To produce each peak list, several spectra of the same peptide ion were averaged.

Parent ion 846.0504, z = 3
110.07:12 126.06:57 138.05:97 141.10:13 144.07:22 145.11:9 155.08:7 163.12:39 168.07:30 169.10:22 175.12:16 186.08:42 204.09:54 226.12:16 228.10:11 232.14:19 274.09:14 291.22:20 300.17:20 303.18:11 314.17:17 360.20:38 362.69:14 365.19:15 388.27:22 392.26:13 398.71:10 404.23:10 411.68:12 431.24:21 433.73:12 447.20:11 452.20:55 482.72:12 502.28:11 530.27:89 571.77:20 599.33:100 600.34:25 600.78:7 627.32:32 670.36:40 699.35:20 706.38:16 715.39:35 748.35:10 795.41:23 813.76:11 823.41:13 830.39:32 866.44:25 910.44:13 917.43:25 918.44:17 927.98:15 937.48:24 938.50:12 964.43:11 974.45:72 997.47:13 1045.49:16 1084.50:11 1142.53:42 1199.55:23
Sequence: (+144.10)-STAGS(+79.97)PPAAAGSGTGPAGSC(+57.02)APAAGAGR
Conf.: 0.98
Bonds covered: 16 of 27; Source protein: Glucocorticoid-induced transcript 1 protein (Glcci1, Q8K3I9); Position in protein: 22-49; Species: Mus musculus; Stretches of unproven order: T2-A3, G4-A9, A10-T14, A26-G27
Peak annotations:
175.12 y1 +R
303.18 y3 +AG
360.20 y4 +G
431.24 y5 +A
502.28 y6 +A
599.33 y7 +P
300.17 y7++
670.36 y8 +A
830.39 y9 +C(+57.02)
917.43 y10 +S
974.45 y11 +G
1045.49 y12 +A
1142.53 y13 +P
571.77 y13++
1199.55 y14 +G
232.14 b1 +(+144.10)-S
404.23 b3 +TA
964.43 b9
530.27 b5-H3PO4
627.32 b6-H3PO4
795.41 b8-H3PO4
866.44 b9-H3PO4
937.48 b10-H3PO4
141.10 PA-CO internal
155.08 GP internal
169.10 PA internal
226.12 GPA internal
145.11 whole tag
918.44 y10 M+1

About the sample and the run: Source organism: Mus musculus. The peptide ions were fragmented by HCD.